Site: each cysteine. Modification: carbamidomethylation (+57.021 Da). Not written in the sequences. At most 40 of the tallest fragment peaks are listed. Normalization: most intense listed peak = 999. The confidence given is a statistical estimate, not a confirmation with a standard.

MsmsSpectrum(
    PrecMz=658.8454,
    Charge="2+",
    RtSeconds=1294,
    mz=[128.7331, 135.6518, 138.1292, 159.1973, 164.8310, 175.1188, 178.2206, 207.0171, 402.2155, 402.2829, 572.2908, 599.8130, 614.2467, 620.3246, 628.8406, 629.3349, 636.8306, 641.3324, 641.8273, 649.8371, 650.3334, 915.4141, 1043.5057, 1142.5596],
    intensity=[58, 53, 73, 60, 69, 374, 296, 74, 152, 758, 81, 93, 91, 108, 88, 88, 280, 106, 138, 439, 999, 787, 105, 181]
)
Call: TGSRFGHGDKVR - probable
Modifications: none
Chemical formula: C55H89N21O17
Calculated monoisotopic mass: 1315.6745 Da
Matched intensity: 70%
Cleavages seen: 4 of 11
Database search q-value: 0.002
Order taken from the database: T1-R4, F5-D9
Peak identities: {"175.1188": "y(1)", "402.2155": "b(4)", "402.2829": "y(3)", "599.8130": "y(11)-17(2+)", "649.8371": "precursor-18(2+)", "650.3334": "precursor-17(2+)", "915.4141": "b(9)", "1043.5057": "b(10)", "1142.5596": "b(11)"}

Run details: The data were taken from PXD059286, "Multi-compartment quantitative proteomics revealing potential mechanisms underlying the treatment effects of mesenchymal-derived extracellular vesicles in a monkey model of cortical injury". The specimen is from Macaca mulatta. Sample details: material: depleted plasma; health: cortical injury of primary motor cortex; time: 14 days after injury (before second infusion). Digestion: trypsin. Fragmentation by HCD; spectra measured on Orbitrap Fusion Lumos.